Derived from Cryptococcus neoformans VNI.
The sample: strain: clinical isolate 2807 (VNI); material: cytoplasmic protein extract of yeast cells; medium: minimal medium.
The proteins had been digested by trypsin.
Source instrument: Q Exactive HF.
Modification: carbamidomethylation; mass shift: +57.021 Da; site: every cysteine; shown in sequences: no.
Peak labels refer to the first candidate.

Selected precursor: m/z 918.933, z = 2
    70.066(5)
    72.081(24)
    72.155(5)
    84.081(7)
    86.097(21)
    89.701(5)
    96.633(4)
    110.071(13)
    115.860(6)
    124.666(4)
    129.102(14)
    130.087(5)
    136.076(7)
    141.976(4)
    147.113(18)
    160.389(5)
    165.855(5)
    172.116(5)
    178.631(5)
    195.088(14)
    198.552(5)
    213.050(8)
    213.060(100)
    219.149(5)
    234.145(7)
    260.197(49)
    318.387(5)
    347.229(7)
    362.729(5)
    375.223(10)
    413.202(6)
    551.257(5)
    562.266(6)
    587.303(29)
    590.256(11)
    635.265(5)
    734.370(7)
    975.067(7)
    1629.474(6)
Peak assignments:
| m/z | ion |
|---|---|
| 70.066 | immonium P |
| 84.081 | immonium K-NH3 |
| 86.097 | immonium L/I |
| 110.071 | immonium H |
| 129.102 | y1-H2O |
| 130.087 | y1-NH3 |
| 136.076 | immonium Y |
| 147.113 | y1 |
| 260.197 | y2 |
| 375.223 | y3 |
| 587.303 | y5 |
| 590.256 | b5 |
| 734.370 | y6 |
Sequences that fit:
  STTYHDDLGLFPDDIK, 90%
Modifications: none | Chemical formula: C82H121N19O29 | Theoretical neutral mass: 1835.8578 Da | Share of listed intensity explained: 43% | Bonds covered: 6 of 15 | From protein: Glucose-methanol-choline oxidoreductase (CNAG_05258, J9VS38) | Residues: 140-155 | Protein's organism: Cryptococcus neoformans | Stretches of unproven order: S1-H5, D6-L10, P12-D13